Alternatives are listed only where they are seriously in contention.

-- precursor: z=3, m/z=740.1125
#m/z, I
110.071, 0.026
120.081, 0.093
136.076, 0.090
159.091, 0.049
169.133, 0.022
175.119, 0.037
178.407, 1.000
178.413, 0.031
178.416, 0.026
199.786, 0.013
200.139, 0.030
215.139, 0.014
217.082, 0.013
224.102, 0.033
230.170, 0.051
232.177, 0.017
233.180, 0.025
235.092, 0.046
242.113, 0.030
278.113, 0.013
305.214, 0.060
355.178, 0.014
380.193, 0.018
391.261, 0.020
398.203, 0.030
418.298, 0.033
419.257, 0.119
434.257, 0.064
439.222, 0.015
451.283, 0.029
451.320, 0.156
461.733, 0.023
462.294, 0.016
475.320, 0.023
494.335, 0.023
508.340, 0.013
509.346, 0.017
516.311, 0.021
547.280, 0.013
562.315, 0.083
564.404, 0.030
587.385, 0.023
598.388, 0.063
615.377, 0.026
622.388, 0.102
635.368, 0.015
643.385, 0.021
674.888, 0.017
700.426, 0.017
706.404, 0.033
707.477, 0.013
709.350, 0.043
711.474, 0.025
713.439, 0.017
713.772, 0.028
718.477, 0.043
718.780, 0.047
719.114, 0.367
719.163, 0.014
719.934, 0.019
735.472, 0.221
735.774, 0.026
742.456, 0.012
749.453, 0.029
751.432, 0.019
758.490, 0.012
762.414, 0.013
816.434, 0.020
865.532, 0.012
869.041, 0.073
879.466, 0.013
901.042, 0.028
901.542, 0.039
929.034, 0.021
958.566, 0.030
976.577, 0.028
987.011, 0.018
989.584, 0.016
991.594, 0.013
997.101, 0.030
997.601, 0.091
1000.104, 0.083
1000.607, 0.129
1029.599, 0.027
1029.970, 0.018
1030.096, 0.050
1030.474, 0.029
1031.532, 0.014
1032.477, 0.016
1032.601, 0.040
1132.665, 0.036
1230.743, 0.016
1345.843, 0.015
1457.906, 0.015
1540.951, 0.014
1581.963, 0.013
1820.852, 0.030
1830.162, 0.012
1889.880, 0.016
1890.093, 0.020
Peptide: (+304.21)-NPVM(+15.99)ILNELRPGLK(+304.21)
Conf.: 0.90
Mods: a TMTpro tag on the N-terminus, oxidation on M4 and a TMTpro tag on K14; Elemental formula: C87[13C]14H174N22[15N]4O26S; Calculated mass: 2217.3164 Da; Precursor error: -0.3 ppm; Matched intensity: 13%; Taxon: Homo sapiens
Fragment ions:
- y1 +K(+304.21), 451.320
- y2 +L, 564.404
- y4 +PG, 718.477
- y6²⁺ +LR, 494.335
- y8 +NE, 1230.743
- b1 +(+304.21)-N, 419.257
- b2 +P, 516.311
- b3 +V, 615.377
- b4 +M(+15.99), 762.414
- a1, 391.261
- a3, 587.385
- parent-CH4SO³⁺, 718.780
- whole tag, 305.214

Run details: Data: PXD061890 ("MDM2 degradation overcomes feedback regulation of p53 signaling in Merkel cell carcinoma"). Material from Homo sapiens was analysed. Enzymatic digestion was performed using trypsin. The spectra come from Orbitrap Fusion Lumos, and fragmentation was by HCD.